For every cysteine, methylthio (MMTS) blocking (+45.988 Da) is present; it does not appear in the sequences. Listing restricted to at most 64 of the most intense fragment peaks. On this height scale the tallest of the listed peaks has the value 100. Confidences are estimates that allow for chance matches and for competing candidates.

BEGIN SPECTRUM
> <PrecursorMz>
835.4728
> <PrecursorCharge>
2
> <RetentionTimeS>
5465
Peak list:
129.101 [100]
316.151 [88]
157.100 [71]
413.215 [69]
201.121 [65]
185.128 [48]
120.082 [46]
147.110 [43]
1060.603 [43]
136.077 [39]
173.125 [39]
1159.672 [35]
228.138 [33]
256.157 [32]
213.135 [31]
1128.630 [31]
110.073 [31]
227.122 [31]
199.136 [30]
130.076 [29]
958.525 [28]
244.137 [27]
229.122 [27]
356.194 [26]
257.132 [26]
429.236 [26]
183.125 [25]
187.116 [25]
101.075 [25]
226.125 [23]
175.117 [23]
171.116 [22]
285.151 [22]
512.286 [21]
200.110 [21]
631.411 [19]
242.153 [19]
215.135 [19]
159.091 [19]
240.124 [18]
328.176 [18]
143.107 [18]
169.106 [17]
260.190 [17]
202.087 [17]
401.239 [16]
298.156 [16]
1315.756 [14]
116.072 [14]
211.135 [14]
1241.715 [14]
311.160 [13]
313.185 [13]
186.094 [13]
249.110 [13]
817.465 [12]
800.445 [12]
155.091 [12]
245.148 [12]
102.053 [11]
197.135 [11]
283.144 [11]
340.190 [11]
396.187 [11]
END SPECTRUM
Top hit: SLDILGLGTGPEIEKK
How sure: good
Alternatives: none
Mods: none | Theoretical neutral mass: 1668.9298 Da | Precursor error: +0.7 ppm | Explained intensity: 16% | Bonds covered: 5 of 15 | Measured neutral mass: 1668.931 Da
Matched peaks:
- 958.525: y9
- 1128.630: y11
- 1241.715: y12
- 201.121: b2
- 316.151: b3
- 429.236: b4
- 401.239: a4

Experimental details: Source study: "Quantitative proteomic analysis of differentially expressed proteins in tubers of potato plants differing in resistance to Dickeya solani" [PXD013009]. The sample is from Solanum tuberosum. Sample conditions: material: tuber tissue. The digestion used trypsin. Mass spectrometer: Q Exactive.